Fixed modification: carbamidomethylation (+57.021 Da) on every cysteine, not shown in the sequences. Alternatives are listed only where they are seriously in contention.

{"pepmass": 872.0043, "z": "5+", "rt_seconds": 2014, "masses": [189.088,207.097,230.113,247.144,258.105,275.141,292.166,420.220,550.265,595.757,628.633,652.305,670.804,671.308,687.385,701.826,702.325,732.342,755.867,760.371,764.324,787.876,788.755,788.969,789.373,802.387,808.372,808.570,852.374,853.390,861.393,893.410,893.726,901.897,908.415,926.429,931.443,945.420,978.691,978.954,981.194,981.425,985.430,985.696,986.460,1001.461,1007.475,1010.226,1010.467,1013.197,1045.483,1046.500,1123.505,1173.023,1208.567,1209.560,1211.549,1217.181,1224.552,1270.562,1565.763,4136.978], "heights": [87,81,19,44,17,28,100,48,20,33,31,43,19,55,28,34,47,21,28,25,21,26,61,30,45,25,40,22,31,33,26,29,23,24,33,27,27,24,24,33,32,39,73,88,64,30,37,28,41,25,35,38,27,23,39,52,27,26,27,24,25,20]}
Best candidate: YKQESSESHNIVITEHEVAQDDHLTQ(deam)QYNEDRNPIST
ID confidence: 0.30
Close rivals: YKQESSESHNIVITEHEVAQDDHLTQQ(deam)YNEDRNPIST (prob. 0.30); YKQESSESHNIVITEHEVAQ(deam)DDHLTQQYNEDRNPIST (prob. 0.25)
The doubt is over which residue is modified.
Ion assignments (first sequence): y2-H2O at 189.09, y2 at 207.10, b4++ at 275.14, b2 at 292.17, b3 at 420.22, b10++ at 595.76, b11++ at 652.31, b17+++ at 671.31, y6 at 687.39, b12++ at 701.83, b12++ iso1 at 702.33, b7 at 852.37, y8 at 931.44, b26+++ at 1007.48, y9 at 1045.48, y19++ at 1123.51, y20++ at 1173.02, y10 at 1208.57, y10 iso1 at 1209.56, b22++ at 1270.56

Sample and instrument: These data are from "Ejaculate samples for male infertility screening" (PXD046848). The analysed material came from Homo sapiens. Conditions of this sample: material: seminal plasma; clinical group: healthy normozoospermic fertile. The peptides result from digestion with trypsin. Data acquired on Q Exactive HF.